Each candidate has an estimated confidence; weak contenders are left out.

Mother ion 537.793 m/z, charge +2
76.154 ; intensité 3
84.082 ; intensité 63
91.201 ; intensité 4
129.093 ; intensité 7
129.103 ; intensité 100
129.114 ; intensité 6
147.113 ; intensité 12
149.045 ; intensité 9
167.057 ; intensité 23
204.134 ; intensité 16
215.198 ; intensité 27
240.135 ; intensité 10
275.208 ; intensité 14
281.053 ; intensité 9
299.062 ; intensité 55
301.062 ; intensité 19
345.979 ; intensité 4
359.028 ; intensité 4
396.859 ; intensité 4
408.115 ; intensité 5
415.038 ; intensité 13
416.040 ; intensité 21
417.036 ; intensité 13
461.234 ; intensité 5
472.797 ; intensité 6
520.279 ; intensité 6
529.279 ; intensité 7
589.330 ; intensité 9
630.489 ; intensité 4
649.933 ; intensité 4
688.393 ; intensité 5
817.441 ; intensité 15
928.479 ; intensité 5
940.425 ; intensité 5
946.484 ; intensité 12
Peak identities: 147.113 (y1); 204.134 (y2); 461.234 (y4); 589.330 (y5); 688.393 (y6); 817.441 (y7); 946.484 (y8); 928.479 (b8); 129.103 (y1-18); 240.135 (b2-18); 529.279 (precursor-17^2); 84.082 (immonium K-17)
Suggested sequence: KEEVKQEGK, 99%
Backbone bonds with an ion: 7 of 8
Protein: Plasmodium RESA N-terminal domain-containing protein (PF3D7_0402000, Q8I206)
Organism: Plasmodium falciparum
Measured neutral mass: 1073.571 Da
Order not fixed by the main ion series: Q6-E7

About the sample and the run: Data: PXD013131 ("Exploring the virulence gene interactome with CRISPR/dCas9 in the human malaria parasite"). Sample species: Plasmodium falciparum 3D7. Conditions of this sample: strain: 3D7. Peptides were generated by digestion with trypsin. Setup: Q Exactive HF-X, HCD.